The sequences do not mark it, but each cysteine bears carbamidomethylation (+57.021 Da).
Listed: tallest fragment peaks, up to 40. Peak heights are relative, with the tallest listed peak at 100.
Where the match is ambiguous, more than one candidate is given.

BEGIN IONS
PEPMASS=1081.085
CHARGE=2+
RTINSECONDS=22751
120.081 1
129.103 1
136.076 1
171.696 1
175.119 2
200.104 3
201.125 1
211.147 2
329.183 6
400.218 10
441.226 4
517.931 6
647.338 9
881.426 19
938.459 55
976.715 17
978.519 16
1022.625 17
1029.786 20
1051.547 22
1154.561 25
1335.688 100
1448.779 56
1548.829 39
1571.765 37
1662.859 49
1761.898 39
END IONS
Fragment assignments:
- y1, 175.119
- y5, 647.338
- y7, 881.426
- y8, 938.459
- y9, 1051.547
- y12, 1335.688
- y13, 1448.779
- y15, 1662.859
- b2, 201.125
- b3, 329.183
- b4, 400.218
- internal-QA, 200.104
- Imm-Y, 136.076
Peptide: SIQAVDVIGNLIGYATELER (0.99)
PTMs: none | Monoisotopic mass: 2160.1426 Da | Share of listed intensity explained: 60% | Backbone bonds with an ion: 11 of 19 | Organism: Toxoplasma gondii | Observed mass: 2160.155 Da | Termini: one end was not made by the enzyme | Order not fixed by the main ion series: S1-I2, D6-V7, G9-L11, Y14-A15, T16-E19

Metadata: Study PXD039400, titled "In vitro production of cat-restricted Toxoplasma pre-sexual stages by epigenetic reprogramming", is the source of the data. Species in the dataset: Homo sapiens and Toxoplasma gondii RH. Experimental condition: strain: RH AP2XII-1 mAID / AP2XI-2 mAID; material: infected human foreskin fibroblast cells; genotype: AP2XII-1 and AP2XI-2 conditional double knockdown (auxin-inducible degron); treatment: indole-3-acetic acid (AP2 depletion); time: 48 h; medium: DMEM with 10% fetal bovine serum. Proteolysis: trypsin. Instrument used: Q Exactive HF.